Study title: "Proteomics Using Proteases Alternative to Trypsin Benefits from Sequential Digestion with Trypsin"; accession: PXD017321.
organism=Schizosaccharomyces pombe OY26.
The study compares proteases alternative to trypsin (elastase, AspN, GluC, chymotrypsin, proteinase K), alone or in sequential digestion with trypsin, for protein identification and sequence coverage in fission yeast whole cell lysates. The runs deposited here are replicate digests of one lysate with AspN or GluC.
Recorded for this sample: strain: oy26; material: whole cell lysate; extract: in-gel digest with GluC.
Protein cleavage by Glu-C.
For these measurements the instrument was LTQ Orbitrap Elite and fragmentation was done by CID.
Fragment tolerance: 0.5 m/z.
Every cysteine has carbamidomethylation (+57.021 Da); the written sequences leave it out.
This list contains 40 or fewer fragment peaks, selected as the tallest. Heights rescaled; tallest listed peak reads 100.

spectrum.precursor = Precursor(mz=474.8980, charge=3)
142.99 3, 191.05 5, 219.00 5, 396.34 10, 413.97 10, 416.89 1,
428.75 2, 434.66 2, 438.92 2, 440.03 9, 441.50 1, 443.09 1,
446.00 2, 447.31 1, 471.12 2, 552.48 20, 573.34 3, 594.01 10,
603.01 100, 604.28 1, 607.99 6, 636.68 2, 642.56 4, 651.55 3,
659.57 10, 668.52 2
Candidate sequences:
#1 SMTYNPRPTRAE, firm, 99%
Calculated monoisotopic mass: 1421.6721 Da; Intensity explained: 81%; Protein: Pyruvate kinase (pyk1, Q10208); Position in protein: 310-321
Fragment assignments: 191.05: a2+; 396.34: y10-H2O+++ or b10-H2O+++; 413.97: y7++; 440.03: y11-H2O+++; 552.48: y9++; 573.34: y5+; 594.01: b10-H2O++ or y10-H2O++; 603.01: y10++ or b10++; 659.57: y11-H2O++ or y11-NH3++